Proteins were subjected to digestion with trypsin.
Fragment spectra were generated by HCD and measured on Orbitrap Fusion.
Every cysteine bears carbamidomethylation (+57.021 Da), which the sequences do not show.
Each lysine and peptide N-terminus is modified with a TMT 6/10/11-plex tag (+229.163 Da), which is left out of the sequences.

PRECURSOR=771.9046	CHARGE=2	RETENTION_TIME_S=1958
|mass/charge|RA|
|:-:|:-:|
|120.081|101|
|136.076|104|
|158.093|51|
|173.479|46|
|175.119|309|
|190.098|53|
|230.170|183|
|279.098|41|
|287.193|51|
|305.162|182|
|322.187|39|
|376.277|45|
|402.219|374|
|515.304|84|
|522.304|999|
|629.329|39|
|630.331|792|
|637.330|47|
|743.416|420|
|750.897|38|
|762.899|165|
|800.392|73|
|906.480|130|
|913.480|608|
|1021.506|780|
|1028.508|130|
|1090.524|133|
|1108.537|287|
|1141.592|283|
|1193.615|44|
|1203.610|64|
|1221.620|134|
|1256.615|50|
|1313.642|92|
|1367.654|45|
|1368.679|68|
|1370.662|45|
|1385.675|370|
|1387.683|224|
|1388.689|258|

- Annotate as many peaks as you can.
  175.119 [y1+ +R]; 322.187 [y2+ +F]; 522.304 [y4+ +SL]; 637.330 [y5+ +D]; 800.392 [y6+ +Y]; 913.480 [y7+ +L]; 1028.508 [y8+ +D]; 1141.592 [y9+ +I]; 1256.615 [y10+ +D]; 287.193 [b1+ +G]; 402.219 [b2+ +D]; 515.304 [b3+ +I]; 630.331 [b4+ +D]; 743.416 [b5+ +L]; 906.480 [b6+ +Y]; 1021.506 [b7+ +D]; 1108.537 [b8+ +S]; 1221.620 [b9+ +L]; 1368.679 [b10+ +F]; 158.093 [y1-NH3+]; 305.162 [y2-NH3+]; 1090.524 [b8-H2O+]; 1203.610 [b9-H2O+]; 762.899 [p-H2O++]; 279.098 [YD internal]; 120.081 [imm. F]; 136.076 [imm. Y]; 230.170 [intact tag]

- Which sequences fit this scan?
  GDIDLYDSLFR (prob. 99%)

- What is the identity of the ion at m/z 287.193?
  The peak at m/z 287.193 is b1+: the first residue (G), charge 1+.

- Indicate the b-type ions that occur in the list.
  b1, b2, b3, b4, b5, b6, b7, b8, b9 and b10.

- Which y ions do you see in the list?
  y1, y2, y4, y5, y6, y7, y8, y9 and y10.

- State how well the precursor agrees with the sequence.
  Error in ppm: +1.2 (calculated m/z 771.9037).